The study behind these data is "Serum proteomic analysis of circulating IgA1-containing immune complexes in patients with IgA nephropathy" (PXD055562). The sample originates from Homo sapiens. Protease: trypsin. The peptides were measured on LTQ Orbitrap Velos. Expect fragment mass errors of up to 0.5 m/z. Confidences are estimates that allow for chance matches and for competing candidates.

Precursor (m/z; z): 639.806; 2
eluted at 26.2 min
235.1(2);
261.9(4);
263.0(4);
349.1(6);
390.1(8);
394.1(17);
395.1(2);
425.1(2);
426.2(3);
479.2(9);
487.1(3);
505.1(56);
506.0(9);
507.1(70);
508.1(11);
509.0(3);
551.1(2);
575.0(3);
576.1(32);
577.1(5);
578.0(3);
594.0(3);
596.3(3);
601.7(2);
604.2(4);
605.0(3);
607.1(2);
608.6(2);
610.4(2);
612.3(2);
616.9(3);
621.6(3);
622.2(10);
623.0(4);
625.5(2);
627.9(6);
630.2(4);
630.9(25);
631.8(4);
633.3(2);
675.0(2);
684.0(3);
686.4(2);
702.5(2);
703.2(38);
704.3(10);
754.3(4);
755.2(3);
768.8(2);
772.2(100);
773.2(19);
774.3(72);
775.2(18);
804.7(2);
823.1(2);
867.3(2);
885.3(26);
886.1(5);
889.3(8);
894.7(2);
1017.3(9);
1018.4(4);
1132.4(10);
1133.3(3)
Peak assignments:
y7	772.2
b7	774.3
b4	507.1
y4	505.1
b6	703.2
y5	576.1
y8	885.3
precursor-H2O(2+)	630.9
y7 M+1	773.2
b7 M+1	775.2
b3	394.1
b4 M+1	508.1
b10	1132.4
b6 M+1	704.3
y4 M+1	506.0
a4	479.2
b9	1017.3
b8	889.3
y3	390.1
y8 M+1	886.1
y5 M+1	577.1
b5	604.2
b2	263.0
b9 M+1	1018.4
y7-H2O	754.3
y2	261.9
b10 M+1	1133.3
y4-H2O	487.1
b3 M+1	395.1
a2	235.1
y8-H2O	867.3
Suggested sequence: YVMLPVADQDQ
P(correct): 99%
Other possibilities: none found
Modifications: none; Explained intensity: 85%; Bonds covered: 9 of 10; Protein match: Haptoglobin (HP, P00738); Organism: Homo sapiens; Measured neutral mass: 1277.597 Da; Peptide ends: one end was not made by the enzyme; Residues whose order the peaks leave open: Y1-V2